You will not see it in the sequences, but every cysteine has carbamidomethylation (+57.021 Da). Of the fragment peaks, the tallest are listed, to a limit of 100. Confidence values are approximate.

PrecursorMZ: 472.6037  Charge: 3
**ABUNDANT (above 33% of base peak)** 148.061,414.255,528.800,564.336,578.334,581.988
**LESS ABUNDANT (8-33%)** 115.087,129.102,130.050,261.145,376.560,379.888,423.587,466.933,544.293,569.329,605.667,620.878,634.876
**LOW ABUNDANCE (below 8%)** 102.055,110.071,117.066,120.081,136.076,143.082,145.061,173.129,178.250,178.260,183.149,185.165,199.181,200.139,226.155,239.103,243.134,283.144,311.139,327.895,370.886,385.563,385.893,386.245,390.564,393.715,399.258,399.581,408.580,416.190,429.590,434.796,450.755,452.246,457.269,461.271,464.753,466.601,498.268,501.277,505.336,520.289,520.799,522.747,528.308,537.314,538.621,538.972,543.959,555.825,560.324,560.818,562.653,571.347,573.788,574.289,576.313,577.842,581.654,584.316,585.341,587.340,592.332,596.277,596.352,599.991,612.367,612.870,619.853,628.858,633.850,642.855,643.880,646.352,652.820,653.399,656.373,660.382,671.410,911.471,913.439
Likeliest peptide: SGDRLTRAAKVLE
Posterior probability: 0.99
Modified residues: none
Molecular formula: C59H106N20O20
Error: +0.0 ppm
Matched intensity: 37%
Bonds covered: 8 of 12
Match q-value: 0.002
Protein match: Large ribosomal subunit protein uL5 (RPL11, P62913)
Residues: 29-41
Species: Homo sapiens
Peak labels: 528.800 is b10^2+ | 578.334 is b11^2+ | 148.061 is y1 | 634.876 is b12^2+ | 569.329 is b11-H2O^2+ | 261.145 is y2 | 130.050 is y1-H2O | 466.933 is precursor-NH3^3+ | 464.753 is b9^2+ | 911.471 is b9-NH3 | 102.055 is imm. E | 466.601 is precursor-H2O^3+ | 393.715 is b7^2+ | 386.245 is y10^3+ | 520.289 is b10-NH3^2+ | 656.373 is y12-NH3^2+ | 145.061 is b2 | 612.367 is y6-H2O | 243.134 is y2-H2O | 416.190 is b4 | 117.066 is a2

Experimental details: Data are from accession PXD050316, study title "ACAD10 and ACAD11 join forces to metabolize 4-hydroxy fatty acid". Source species: Homo sapiens. Sample details: material: cell lysate affinity pull-down; extract: anti-HA pull-down. Digestion enzyme: Glu-C. The peptide ions were fragmented by HCD; the mass spectrometer was Orbitrap Fusion Lumos.